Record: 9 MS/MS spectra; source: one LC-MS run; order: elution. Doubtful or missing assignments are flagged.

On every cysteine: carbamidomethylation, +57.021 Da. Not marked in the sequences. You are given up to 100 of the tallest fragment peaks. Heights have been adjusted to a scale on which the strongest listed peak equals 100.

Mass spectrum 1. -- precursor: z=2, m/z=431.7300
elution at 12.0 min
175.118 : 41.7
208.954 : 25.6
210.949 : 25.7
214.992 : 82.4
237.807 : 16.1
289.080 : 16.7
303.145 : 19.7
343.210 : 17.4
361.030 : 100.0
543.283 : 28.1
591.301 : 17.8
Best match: YRAEAPR - 0.90
Monoisotopic mass: 861.4457 Da
Precursor mass error: -0.3 ppm
Protein: Trehalose 2-sulfotransferase (stf0, O53699)
Protein's organism: Mycobacterium tuberculosis
Neutral mass: 861.445 Da
Stretches of unproven order: Y1-R2, A3-E4, A5-P6
Labelled peaks:
m/z 175.118: y1
m/z 303.145: b2-NH3
m/z 343.210: y3
m/z 543.283: y5

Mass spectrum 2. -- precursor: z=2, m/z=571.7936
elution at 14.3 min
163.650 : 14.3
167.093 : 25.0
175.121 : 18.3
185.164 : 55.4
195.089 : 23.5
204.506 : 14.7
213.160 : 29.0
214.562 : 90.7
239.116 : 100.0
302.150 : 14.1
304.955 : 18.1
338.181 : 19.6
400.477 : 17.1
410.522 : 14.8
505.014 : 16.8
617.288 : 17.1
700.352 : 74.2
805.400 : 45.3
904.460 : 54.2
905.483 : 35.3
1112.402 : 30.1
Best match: THVETETGIR - 0.90
Monoisotopic mass: 1141.5728 Da
Precursor mass error: -0.1 ppm
Neutral mass: 1141.573 Da
Stretches of unproven order: T1-H2, E4-I9
Labelled peaks:
m/z 175.121: y1
m/z 239.116: b2
m/z 338.181: b3
m/z 805.400: y7
m/z 904.460: y8

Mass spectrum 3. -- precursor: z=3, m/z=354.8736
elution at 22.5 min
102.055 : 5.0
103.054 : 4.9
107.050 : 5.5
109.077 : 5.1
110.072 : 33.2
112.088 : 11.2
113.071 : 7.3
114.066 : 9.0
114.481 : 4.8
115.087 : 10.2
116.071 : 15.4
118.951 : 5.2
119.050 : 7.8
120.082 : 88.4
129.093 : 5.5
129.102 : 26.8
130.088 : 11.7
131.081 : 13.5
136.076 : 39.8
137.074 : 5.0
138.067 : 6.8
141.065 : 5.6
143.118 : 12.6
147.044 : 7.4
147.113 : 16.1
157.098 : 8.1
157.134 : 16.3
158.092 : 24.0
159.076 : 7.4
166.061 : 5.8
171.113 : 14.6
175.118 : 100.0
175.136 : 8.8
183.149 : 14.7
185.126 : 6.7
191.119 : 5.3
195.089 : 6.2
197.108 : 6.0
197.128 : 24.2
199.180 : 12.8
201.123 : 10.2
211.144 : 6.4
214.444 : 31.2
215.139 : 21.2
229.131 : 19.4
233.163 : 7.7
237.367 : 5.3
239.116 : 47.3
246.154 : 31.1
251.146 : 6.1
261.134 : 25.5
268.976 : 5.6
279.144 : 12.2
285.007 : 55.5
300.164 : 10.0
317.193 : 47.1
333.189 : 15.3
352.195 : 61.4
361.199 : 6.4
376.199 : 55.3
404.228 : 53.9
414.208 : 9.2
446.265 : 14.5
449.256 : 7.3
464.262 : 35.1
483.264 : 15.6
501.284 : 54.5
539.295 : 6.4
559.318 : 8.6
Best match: THLPIPSAAR - 0.99
Monoisotopic mass: 1061.5982 Da
Precursor mass error: +0.7 ppm
Protein: Arylsulfatase AtsD (atsD, A0A2I7W4C5)
Protein's organism: Mycobacterium tuberculosis
Neutral mass: 1061.599 Da
Stretches of unproven order: T1-H2
Labelled peaks:
m/z 110.072: imm H
m/z 112.088: imm R-NH3
m/z 158.092: y1-NH3
m/z 175.118: y1
m/z 229.131: y2-NH3
m/z 239.116: b2
m/z 246.154: y2
m/z 251.146: y5++
m/z 300.164: y3-NH3
m/z 317.193: y3
m/z 352.195: b3
m/z 404.228: y4
m/z 449.256: b4
m/z 483.264: y5-H2O
m/z 501.284: y5

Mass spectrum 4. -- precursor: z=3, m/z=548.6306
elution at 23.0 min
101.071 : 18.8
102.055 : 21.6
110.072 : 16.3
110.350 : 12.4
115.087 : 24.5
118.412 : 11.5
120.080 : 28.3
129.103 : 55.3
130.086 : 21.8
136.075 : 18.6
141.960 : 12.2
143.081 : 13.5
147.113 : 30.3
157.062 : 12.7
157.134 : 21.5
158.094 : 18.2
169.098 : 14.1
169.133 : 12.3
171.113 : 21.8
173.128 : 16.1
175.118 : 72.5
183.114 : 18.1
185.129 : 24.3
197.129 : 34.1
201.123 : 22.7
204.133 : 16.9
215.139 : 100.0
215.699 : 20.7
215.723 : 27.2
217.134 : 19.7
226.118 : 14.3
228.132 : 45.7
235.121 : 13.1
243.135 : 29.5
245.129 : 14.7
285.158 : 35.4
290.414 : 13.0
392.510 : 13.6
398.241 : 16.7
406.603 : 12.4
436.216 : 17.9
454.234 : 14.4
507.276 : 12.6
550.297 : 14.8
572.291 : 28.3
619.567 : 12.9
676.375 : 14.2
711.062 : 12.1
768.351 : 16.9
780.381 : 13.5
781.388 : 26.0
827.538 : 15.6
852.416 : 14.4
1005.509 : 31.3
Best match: IGVQLQPQHAPHYR - 0.90
Monoisotopic mass: 1642.8692 Da
Precursor mass error: +0.5 ppm
Neutral mass: 1642.870 Da
Stretches of unproven order: I1-G2, V3-Q4, L5-Q6, P7-Q8, H9-A10, P11-Y13
Labelled peaks:
m/z 101.071: imm Q
m/z 110.072: imm H
m/z 136.075: imm Y
m/z 158.094: y1-NH3
m/z 171.113: b2
m/z 175.118: y1
m/z 398.241: b4
m/z 572.291: y4
m/z 780.381: y6
m/z 1005.509: y8

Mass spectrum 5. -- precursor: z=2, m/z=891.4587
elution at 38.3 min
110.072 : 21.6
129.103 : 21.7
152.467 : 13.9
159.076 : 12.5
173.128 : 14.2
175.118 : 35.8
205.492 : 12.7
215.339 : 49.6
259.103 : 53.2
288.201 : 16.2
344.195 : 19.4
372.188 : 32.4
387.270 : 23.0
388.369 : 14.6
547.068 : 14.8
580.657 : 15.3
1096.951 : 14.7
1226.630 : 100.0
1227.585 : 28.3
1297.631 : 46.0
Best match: SNGLIAPNQDAQADVLR - 0.90
Monoisotopic mass: 1780.9068 Da
Precursor mass error: -2.2 ppm
Protein: Polyketide synthase Pks13 (pks13, I6X8D2)
Protein's organism: Mycobacterium tuberculosis
Neutral mass: 1780.903 Da
Stretches of unproven order: S1-G3, P7-D14
Labelled peaks:
m/z 175.118: y1
m/z 259.103: b3
m/z 288.201: y2
m/z 372.188: b4
m/z 387.270: y3
m/z 1226.630: y11
m/z 1297.631: y12

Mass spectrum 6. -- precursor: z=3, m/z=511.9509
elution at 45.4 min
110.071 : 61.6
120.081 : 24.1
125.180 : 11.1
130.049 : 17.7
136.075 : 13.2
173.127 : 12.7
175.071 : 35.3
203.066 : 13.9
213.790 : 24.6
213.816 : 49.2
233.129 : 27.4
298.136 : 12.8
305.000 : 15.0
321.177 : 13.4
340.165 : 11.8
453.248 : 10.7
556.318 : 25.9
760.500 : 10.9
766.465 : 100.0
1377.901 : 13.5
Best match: DSLLTTHPLPNIGR - 0.60
Neutral mass: 1532.831 Da
Labelled peaks:
m/z 110.071: imm H
m/z 175.071: a2
m/z 203.066: b2
m/z 298.136: b3-H2O
m/z 453.248: internal LTTH
m/z 556.318: y5
m/z 766.465: y7

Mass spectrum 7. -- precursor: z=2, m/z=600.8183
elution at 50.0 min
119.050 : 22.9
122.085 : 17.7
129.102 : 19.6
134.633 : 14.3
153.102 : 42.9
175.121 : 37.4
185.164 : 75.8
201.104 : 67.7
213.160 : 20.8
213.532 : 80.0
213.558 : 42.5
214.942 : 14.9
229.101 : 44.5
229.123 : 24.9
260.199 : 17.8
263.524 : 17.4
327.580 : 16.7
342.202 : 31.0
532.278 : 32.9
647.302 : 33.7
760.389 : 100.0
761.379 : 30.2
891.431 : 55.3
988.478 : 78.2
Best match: VLPMLDEVER - 0.99
Monoisotopic mass: 1199.6220 Da
Precursor mass error: +0.0 ppm
Protein: Putative citrate synthase 2 (citA, P9WPD3)
Protein's organism: Mycobacterium tuberculosis
Neutral mass: 1199.622 Da
Stretches of unproven order: V1-L2, E7-E9
Labelled peaks:
m/z 175.121: y1
m/z 185.164: a2
m/z 213.160: b2
m/z 229.101: internal PM
m/z 532.278: y4
m/z 647.302: y5
m/z 760.389: y6
m/z 891.431: y7
m/z 988.478: y8

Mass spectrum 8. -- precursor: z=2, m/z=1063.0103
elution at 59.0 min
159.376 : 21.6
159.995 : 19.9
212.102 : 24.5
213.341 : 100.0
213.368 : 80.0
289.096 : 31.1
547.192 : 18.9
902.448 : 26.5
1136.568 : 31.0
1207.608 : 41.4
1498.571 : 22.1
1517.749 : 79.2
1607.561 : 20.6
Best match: ATFCQPNVASFGLTEQQAR - 0.60
Neutral mass: 2124.006 Da
Labelled peaks:
m/z 1136.568: y10
m/z 1207.608: y11
m/z 1517.749: y14

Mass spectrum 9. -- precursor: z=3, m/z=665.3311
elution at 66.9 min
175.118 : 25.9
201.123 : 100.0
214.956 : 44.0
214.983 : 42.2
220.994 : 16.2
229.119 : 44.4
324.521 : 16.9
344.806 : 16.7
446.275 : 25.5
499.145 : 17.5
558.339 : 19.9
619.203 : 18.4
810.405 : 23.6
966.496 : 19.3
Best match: DLLDSGDIGAAGVSNYSLAR - 0.90
Monoisotopic mass: 1992.9752 Da
Precursor mass error: -1.9 ppm
Protein: Uncharacterized oxidoreductase Rv2298 (Rv2298, P9WQA7)
Protein's organism: Mycobacterium tuberculosis
Neutral mass: 1992.971 Da
Stretches of unproven order: D1-L2, L3-A11, G12-V13, S14-Y16, S17-A19
Labelled peaks:
m/z 175.118: y1
m/z 201.123: a2
m/z 229.119: b2
m/z 446.275: y4
m/z 810.405: y7
m/z 966.496: y9

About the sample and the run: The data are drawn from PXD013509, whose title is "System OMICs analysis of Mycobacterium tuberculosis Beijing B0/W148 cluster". The sample was sourced from Mycobacterium tuberculosis. Sample conditions: material: cells; medium: Middlebrook 7H9 with OADC; extract: whole-cell lysate, in-gel trypsin digest. The proteins were cleaved with trypsin. Measurements were performed with Q Exactive as the instrument.